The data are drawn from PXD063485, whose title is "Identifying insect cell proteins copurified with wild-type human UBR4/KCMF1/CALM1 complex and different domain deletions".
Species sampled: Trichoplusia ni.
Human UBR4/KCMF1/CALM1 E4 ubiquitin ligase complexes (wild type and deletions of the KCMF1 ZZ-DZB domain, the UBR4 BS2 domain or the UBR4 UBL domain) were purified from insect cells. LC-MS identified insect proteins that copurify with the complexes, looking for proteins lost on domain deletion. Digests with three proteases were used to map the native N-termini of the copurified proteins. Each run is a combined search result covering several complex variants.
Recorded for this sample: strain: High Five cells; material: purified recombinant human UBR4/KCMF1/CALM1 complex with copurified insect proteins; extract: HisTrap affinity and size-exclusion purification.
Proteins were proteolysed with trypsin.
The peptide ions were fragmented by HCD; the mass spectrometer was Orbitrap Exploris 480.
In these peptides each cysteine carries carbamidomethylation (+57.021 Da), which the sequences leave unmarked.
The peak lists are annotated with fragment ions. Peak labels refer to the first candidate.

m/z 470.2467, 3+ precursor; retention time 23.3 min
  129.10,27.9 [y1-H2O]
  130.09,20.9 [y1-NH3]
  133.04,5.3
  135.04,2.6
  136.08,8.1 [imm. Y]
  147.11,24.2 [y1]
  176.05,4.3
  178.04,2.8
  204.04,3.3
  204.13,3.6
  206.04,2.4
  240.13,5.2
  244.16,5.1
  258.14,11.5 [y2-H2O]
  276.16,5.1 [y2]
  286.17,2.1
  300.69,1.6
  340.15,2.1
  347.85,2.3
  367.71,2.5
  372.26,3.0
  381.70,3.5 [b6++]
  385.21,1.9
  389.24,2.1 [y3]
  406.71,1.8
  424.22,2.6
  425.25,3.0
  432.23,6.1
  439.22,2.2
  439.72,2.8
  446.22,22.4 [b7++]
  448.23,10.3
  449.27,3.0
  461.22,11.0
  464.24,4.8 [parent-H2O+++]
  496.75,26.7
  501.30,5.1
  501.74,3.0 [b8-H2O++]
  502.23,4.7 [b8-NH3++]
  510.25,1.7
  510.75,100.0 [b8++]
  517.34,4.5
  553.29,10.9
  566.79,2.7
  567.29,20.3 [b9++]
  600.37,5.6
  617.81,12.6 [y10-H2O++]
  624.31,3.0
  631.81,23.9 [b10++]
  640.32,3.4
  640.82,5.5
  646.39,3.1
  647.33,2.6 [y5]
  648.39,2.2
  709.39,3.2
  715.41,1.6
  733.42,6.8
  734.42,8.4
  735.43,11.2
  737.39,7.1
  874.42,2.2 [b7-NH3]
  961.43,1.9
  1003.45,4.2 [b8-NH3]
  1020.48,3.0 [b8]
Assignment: RRAQSYEEIEK (75%); or another sequence or form (25%)
Measured neutral mass: 1407.718 Da